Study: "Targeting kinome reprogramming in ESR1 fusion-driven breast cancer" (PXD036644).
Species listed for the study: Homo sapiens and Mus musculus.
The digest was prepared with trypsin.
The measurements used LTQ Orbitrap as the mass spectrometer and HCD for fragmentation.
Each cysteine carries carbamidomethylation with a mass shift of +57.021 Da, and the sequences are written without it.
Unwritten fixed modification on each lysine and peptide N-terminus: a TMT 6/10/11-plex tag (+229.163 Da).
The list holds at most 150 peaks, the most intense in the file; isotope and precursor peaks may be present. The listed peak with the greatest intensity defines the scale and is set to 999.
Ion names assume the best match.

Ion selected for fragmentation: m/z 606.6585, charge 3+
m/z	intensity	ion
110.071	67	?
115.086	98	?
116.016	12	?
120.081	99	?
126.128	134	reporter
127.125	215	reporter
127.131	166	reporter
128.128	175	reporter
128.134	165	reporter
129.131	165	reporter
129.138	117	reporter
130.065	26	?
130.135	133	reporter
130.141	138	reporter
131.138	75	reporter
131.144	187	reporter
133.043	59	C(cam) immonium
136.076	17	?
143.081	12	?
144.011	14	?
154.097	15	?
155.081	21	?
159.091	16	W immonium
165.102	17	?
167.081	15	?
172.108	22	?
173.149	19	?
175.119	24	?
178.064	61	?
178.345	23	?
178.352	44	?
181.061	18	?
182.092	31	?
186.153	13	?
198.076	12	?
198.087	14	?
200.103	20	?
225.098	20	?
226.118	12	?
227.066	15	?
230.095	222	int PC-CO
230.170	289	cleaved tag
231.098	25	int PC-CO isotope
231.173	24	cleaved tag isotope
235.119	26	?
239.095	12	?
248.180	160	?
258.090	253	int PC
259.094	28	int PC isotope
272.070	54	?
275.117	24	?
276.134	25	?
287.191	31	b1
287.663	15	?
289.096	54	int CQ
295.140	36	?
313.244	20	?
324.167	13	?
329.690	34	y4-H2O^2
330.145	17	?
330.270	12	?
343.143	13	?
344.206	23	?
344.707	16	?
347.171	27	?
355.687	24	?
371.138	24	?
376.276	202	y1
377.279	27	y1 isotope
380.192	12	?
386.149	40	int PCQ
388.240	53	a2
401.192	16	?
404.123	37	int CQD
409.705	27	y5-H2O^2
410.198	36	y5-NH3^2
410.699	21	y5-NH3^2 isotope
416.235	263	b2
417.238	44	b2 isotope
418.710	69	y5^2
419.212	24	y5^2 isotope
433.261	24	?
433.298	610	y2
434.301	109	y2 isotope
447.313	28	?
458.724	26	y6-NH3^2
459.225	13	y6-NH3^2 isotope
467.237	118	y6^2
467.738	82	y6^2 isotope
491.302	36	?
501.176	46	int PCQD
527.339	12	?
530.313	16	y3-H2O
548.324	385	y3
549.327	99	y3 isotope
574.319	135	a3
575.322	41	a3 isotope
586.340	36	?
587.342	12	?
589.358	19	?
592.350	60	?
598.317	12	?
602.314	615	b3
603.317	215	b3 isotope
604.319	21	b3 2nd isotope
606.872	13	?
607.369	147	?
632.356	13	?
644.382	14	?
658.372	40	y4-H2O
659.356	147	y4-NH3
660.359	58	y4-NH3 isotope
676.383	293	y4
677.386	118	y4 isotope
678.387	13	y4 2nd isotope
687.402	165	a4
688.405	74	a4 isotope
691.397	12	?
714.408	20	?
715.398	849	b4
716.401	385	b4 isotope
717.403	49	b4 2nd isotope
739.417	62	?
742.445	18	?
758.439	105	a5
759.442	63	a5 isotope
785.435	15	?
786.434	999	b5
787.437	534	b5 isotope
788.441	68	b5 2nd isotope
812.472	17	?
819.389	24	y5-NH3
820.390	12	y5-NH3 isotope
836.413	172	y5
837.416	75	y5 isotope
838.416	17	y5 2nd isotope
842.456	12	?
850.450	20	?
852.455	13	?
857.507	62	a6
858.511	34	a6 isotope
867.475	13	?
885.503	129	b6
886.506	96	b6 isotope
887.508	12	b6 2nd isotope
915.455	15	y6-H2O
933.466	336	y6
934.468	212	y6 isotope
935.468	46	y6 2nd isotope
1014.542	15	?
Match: GEWLAVPCQDGK
ID confidence: confident
Alternative assignments: none close
Modified residues: only the fixed ones | Molecular formula: C75[13C]8H130N18[15N]2O23S | Calculated mass: 1816.9548 Da | Error: -0.6 ppm | Bonds covered: 11 of 11 | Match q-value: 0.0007 | Observed mass: 1816.954 Da | Order not fixed by the main ion series: none